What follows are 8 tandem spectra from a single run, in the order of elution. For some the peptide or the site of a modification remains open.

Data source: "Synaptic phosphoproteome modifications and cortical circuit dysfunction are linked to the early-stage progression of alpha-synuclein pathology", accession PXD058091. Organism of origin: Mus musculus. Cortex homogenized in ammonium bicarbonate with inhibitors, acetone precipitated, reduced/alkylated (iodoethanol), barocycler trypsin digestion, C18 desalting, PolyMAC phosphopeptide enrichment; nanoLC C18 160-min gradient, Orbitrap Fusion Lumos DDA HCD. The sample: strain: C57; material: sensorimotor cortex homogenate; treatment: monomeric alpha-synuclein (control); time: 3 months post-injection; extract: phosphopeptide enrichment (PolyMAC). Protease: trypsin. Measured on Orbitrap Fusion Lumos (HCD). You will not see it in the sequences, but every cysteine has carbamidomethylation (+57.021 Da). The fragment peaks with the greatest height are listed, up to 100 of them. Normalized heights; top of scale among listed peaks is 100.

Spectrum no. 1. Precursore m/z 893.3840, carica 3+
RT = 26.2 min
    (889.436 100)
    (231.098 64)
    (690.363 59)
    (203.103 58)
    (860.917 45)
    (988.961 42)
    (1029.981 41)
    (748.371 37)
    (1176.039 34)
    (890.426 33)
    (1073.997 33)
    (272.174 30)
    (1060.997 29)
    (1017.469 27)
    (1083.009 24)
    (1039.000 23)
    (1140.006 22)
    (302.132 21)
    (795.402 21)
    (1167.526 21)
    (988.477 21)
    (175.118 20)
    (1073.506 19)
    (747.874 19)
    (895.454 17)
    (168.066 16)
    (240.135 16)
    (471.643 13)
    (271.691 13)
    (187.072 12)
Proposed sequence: TEADSTS(+79.97)EGPEDEAQRGQSTHLPR
Confidence: 65%
Other contenders: TEADST(+79.97)SEGPEDEAQRGQSTHLPR 15%; TEADS(+79.97)TSEGPEDEAQRGQSTHLPR 10%
The site of the modification is ambiguous.
Neutral mass: 2677.130 Da
What each peak is, assuming the first: 175.118 -> y1, 187.072 -> internal AD, 203.103 -> a2, 231.098 -> b2, 272.174 -> y2, 302.132 -> b3, 690.363 -> y12++, 747.874 -> y13++, 860.917 -> y15++, 889.436 -> y16++, 988.477 -> y18-H3PO4++, 1039.000 -> y19-H3PO4++, 1140.006 -> y21-H3PO4++

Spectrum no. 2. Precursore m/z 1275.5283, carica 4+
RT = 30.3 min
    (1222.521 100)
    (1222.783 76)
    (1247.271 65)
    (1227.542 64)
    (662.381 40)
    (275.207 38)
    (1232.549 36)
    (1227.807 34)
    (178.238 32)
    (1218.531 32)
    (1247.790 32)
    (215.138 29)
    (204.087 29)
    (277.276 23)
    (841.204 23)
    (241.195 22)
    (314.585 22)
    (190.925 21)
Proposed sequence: unassigned
Neutral mass: 5098.084 Da

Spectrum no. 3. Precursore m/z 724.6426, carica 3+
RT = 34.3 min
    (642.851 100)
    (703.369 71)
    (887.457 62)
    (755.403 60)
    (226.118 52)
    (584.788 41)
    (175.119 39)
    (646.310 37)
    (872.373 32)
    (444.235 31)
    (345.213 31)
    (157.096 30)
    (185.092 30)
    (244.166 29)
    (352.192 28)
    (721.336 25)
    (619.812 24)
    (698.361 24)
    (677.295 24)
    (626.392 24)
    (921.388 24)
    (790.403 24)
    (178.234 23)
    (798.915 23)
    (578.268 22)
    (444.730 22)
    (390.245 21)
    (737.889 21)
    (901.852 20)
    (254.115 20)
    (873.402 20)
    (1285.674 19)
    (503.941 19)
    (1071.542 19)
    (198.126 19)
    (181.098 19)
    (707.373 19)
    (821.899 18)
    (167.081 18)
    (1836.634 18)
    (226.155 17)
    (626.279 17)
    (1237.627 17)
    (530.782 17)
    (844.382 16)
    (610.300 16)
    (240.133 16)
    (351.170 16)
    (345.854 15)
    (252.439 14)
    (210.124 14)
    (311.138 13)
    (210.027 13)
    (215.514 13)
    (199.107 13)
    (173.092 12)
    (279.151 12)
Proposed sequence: MGPSSS(+79.97)PIPS(+79.97)PSPSPTDSKR
Confidence: 50%
Other contenders: MGPSS(+79.97)SPIPS(+79.97)PSPSPTDSKR 20%; MGPS(+79.97)SSPIPS(+79.97)PSPSPTDSKR 15%
The site of the modification is ambiguous.
Neutral mass: 2170.906 Da
What each peak is, assuming the first: 175.119 -> y1, 352.192 -> y6++, 390.245 -> y3, 444.235 -> y8++, 703.369 -> y6, 790.403 -> y7, 887.457 -> y8, 1071.542 -> y10, 1237.627 -> y12-H3PO4

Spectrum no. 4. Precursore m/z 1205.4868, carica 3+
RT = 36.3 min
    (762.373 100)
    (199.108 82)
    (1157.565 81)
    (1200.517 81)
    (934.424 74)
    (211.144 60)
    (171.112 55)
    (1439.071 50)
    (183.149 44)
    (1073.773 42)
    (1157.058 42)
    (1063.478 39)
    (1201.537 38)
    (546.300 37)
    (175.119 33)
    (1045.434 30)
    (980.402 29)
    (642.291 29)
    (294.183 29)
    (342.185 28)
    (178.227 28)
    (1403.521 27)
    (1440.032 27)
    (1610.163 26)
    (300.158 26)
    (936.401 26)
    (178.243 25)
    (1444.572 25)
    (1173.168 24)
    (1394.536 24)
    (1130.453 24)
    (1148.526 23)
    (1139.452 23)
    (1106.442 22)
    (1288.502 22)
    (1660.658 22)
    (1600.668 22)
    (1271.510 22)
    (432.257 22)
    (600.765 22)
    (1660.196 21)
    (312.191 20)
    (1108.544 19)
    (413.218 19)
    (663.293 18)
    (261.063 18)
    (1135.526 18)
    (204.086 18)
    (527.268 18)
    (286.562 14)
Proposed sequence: TPTPLMANDS(+79.97)TETSEAGEEEEDHEGDSENKER
Confidence: 25%
Other contenders: TPTPLMANDSTETS(+79.97)EAGEEEEDHEGDSENKER 25%; TPTPLMANDST(+79.97)ETSEAGEEEEDHEGDSENKER 20%; TPTPLMANDSTET(+79.97)SEAGEEEEDHEGDSENKER 15%
The site of the modification is ambiguous.
Neutral mass: 3613.439 Da
What each peak is, assuming the first: 171.112 -> a2, 175.119 -> y1, 183.149 -> internal PL-CO, 199.108 -> b2, 211.144 -> internal PL, 294.183 -> internal TPL-H2O, 300.158 -> b3, 312.191 -> internal TPL, 342.185 -> internal PLM, 432.257 -> y3, 527.268 -> internal PLMAN, 546.300 -> y4, 600.765 -> y10++, 642.291 -> internal PLMAND, 762.373 -> y6, 934.424 -> y8, 980.402 -> y17++, 1063.478 -> y9, 1130.453 -> y20-NH3++, 1139.452 -> y30+++, 1200.517 -> y10, 1288.502 -> y23-H3PO4++, 1444.572 -> y12

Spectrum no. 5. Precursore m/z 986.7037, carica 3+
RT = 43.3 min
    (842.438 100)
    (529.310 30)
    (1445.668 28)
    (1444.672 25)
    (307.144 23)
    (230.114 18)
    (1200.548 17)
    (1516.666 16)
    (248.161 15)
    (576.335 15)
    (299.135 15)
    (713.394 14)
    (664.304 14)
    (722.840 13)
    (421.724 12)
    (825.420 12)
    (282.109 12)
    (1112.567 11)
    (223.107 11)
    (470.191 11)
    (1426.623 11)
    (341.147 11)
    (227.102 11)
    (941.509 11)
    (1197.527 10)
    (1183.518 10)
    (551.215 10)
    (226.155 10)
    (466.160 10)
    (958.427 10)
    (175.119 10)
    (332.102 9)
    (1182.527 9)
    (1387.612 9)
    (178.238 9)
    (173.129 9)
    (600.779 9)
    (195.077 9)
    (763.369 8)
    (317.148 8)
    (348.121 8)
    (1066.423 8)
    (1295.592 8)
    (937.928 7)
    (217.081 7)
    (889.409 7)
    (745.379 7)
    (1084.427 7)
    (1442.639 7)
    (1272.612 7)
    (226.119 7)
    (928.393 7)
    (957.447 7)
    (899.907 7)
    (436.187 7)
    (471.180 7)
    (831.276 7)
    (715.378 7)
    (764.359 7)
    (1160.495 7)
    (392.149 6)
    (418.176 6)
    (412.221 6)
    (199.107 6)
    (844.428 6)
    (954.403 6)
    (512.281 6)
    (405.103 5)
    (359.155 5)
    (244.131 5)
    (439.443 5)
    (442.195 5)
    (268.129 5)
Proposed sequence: YS(+79.97)DTTDS(+79.97)DPENEPFDEDQHSQITK
Confidence: 25%
Other contenders: YS(+79.97)DTT(+79.97)DSDPENEPFDEDQHSQITK 20%; YS(+79.97)DT(+79.97)TDSDPENEPFDEDQHSQITK 20%; YSDTT(+79.97)DS(+79.97)DPENEPFDEDQHSQITK 10%
The site of the modification is ambiguous.
Neutral mass: 2957.089 Da
What each peak is, assuming the first: 248.161 -> y2, 348.121 -> b3-H3PO4, 412.221 -> y7-H2O++, 576.335 -> y5, 600.779 -> y10++, 713.394 -> y6, 722.840 -> y12++, 899.907 -> y15-H2O++, 1183.518 -> y10-NH3, 1200.548 -> y10, 1444.672 -> y12, 1445.668 -> y12 iso1

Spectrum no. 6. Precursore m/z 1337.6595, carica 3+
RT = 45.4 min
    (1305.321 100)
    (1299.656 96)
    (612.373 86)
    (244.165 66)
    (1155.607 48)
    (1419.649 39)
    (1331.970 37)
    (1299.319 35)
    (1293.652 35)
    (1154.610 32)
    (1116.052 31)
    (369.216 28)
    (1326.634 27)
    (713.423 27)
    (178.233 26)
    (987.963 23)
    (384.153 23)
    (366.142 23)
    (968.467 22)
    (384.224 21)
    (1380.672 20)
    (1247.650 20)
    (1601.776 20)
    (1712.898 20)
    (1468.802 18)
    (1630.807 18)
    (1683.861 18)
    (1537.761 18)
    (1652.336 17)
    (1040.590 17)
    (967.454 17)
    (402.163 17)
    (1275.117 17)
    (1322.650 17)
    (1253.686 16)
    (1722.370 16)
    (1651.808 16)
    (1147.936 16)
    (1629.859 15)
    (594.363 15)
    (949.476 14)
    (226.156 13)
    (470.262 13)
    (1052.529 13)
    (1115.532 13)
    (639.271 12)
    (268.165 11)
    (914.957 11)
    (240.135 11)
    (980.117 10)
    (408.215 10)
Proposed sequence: ENSAAPSPGRPQSAS(+79.97)PAKEEQKSETLVNAQQTPLGTPK
Confidence: 55%
Other contenders: ENSAAPS(+79.97)PGRPQSASPAKEEQKSETLVNAQQTPLGTPK 20%; ENSAAPSPGRPQS(+79.97)ASPAKEEQKSETLVNAQQTPLGTPK 15%
The site of the modification is ambiguous.
Neutral mass: 4009.957 Da
What each peak is, assuming the first: 226.156 -> y2-H2O, 240.135 -> internal AAP, 244.165 -> y2, 268.165 -> internal PLG, 369.216 -> internal TPLG, 384.153 -> b4-H2O, 384.224 -> y4-H2O, 402.163 -> b4, 594.363 -> y6-H2O, 612.373 -> y6, 639.271 -> b7-H2O, 713.423 -> y7, 967.454 -> b10, 1040.590 -> y10, 1115.532 -> b22-H3PO4++, 1154.610 -> y11, 1247.650 -> y23++, 1253.686 -> y12, 1322.650 -> y24-NH3++, 1331.970 -> precursor-NH3+++, 1419.649 -> b15-H3PO4, 1683.861 -> y16

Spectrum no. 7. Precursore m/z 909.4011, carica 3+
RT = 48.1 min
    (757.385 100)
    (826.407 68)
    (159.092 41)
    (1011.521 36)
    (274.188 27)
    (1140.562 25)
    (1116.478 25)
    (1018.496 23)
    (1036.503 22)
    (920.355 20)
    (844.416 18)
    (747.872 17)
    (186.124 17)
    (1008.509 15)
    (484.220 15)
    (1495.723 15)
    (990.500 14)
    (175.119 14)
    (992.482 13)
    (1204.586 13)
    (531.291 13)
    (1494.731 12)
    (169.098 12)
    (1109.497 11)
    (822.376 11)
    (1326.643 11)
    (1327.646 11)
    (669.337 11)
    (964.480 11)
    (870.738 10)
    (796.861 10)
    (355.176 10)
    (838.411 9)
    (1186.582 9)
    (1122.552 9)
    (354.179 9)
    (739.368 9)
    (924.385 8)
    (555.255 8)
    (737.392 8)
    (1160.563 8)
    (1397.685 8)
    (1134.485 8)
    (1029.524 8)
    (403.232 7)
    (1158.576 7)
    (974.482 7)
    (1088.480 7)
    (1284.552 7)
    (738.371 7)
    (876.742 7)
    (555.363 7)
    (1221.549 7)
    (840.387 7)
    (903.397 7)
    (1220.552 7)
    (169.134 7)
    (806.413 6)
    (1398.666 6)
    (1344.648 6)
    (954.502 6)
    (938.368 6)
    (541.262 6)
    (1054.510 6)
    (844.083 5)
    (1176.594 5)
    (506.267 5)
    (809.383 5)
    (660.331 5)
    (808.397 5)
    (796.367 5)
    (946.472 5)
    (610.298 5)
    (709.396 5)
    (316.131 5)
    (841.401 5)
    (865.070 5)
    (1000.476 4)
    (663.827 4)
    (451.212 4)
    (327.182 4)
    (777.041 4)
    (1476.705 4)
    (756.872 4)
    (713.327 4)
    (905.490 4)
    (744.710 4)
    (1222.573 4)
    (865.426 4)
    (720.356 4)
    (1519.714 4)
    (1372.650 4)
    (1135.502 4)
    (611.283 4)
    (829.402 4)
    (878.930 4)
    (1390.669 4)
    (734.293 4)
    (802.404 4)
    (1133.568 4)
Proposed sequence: ETS(+79.97)PTRGEPVPAWEGKS(+79.97)PEQEVR
Confidence: 70%
Other contenders: ET(+79.97)SPTRGEPVPAWEGKS(+79.97)PEQEVR 20%; ETSPT(+79.97)RGEPVPAWEGKS(+79.97)PEQEVR 10%
The site of the modification is ambiguous.
Neutral mass: 2725.181 Da
What each peak is, assuming the first: 159.092 -> immonium W, 169.098 -> internal PA, 175.119 -> y1, 186.124 -> internal GK, 274.188 -> y2, 316.131 -> internal WE, 355.176 -> internal PAW, 403.232 -> y3, 484.220 -> internal PAWE, 506.267 -> y9-H3PO4++, 531.291 -> y4, 555.255 -> y9++, 660.331 -> y5, 663.827 -> y11-H3PO4++, 669.337 -> internal PAWEGK, 734.293 -> b6-H2O, 739.368 -> y6-H2O, 747.872 -> y13-H3PO4++, 757.385 -> y6, 777.041 -> y20+++, 796.861 -> y13++, 826.407 -> y7-H3PO4, 840.387 -> b8-H3PO4, 876.742 -> precursor-H3PO4+++, 903.397 -> precursor-H2O+++, 920.355 -> b8-H2O, 924.385 -> y7, 938.368 -> b8, 954.502 -> y8-H3PO4, 1011.521 -> y9-H3PO4, 1036.503 -> b10-H3PO4, 1109.497 -> y9, 1116.478 -> b10-H2O, 1133.568 -> b11-H3PO4, 1134.485 -> b10, 1140.562 -> y10-H3PO4, 1326.643 -> y11-H3PO4, 1327.646 -> y11-H3PO4 iso1, 1390.669 -> b13-H3PO4, 1397.685 -> y12-H3PO4, 1494.731 -> y13-H3PO4, 1495.723 -> y13-H3PO4 iso1, 1519.714 -> b14-H3PO4

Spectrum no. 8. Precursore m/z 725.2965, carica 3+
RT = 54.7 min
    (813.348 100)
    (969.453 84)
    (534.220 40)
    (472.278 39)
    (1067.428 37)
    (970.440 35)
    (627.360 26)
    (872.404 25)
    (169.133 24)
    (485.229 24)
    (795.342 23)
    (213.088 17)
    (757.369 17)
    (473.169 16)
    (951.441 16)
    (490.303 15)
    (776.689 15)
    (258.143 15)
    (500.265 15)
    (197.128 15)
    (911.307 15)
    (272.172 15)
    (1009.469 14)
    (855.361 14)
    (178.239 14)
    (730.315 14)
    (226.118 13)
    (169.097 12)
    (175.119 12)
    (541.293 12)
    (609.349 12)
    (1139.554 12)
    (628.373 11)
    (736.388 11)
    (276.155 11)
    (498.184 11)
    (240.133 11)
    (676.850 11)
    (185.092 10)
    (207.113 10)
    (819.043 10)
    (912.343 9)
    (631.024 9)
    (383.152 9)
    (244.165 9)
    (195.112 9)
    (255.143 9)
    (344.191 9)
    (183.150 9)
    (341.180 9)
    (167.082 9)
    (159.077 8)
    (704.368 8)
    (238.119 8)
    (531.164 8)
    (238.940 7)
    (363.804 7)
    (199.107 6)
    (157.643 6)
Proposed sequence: ASLS(+79.97)PMDEPVPDSES(+79.97)PVEK
Confidence: 95%
Other contenders: none found
Modified residues: phosphorylation on S4 and phosphorylation on S15
Formula: C85H138N20O40P2S
Share of listed intensity explained: 56%
Neutral mass: 2172.868 Da
What each peak is: 159.077 -> b2, 169.133 -> internal PV-CO, 185.092 -> internal PD-CO, 197.128 -> internal PV, 213.088 -> internal PD, 244.165 -> a3, 258.143 -> y2-H2O, 276.155 -> y2, 341.180 -> b4-H3PO4, 472.278 -> y4, 473.169 -> internal PMDE, 485.229 -> y9-H3PO4++, 534.220 -> y9++, 541.293 -> y5-H3PO4, 757.369 -> y7-H3PO4, 813.348 -> b8-H3PO4, 855.361 -> y7, 872.404 -> y8-H3PO4, 911.307 -> b8, 969.453 -> y9-H3PO4, 1009.469 -> b10-H3PO4, 1067.428 -> y9